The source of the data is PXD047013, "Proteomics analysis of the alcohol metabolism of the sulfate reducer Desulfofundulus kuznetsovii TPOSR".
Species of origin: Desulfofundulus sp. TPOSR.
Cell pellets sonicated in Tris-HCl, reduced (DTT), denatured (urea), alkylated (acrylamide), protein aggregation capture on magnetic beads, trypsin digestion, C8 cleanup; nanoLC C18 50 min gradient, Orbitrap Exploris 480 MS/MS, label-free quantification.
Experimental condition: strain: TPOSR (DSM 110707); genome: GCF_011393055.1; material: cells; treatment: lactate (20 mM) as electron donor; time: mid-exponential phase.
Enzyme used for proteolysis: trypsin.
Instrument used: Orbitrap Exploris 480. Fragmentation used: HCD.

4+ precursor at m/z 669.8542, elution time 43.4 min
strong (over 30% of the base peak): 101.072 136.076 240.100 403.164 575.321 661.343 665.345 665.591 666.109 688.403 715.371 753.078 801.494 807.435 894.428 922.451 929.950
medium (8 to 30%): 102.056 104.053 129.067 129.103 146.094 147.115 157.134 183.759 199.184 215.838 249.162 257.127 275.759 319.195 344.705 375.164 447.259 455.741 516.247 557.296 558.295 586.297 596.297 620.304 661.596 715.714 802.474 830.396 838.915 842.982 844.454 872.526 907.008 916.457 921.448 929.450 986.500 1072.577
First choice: QQYLAEMQKAREEAQAIIQQATK
Assignment confidence: 99%
Modifications: none
Elemental formula: C114H190N34O38S
Precursor error: +6.6 ppm
Explained intensity: 73%
Backbone bonds with an ion: 14 of 22
Protein: ATP synthase subunit b (atpF, A0A1M6HP03)
Residues: 62-84
Precursor neutral mass: 2675.388 Da
Order taken from the database: A5-M7, K9-A10, R11-A14, A21-T22
Ions assigned:
- a1, 101.072
- immonium E, 102.056
- immonium M, 104.053
- y1-H2O, 129.103
- immonium Y, 136.076
- y1, 147.115
- b2-NH3, 240.100
- b2, 257.127
- y3, 319.195
- y6++, 344.705
- b3-NH3, 403.164
- y4, 447.259
- b4-NH3, 516.247
- y5-NH3, 558.295
- y5, 575.321
- b5-H2O, 586.297
- b10++, 596.297
- precursor-H2O++++, 665.345
- precursor-NH3++++, 665.591
- y6, 688.403
- y19+++, 715.371
- y20+++, 753.078
- y7, 801.494
- y21+++, 807.435
- b14-NH3++, 830.396
- b14++, 838.915
- y15++, 842.982
- y8, 872.526
- b15-NH3++, 894.428
- y16++, 907.008
- b16-H2O++, 929.450
- b16-NH3++, 929.950
- b17-NH3++, 986.500
- y19++, 1072.577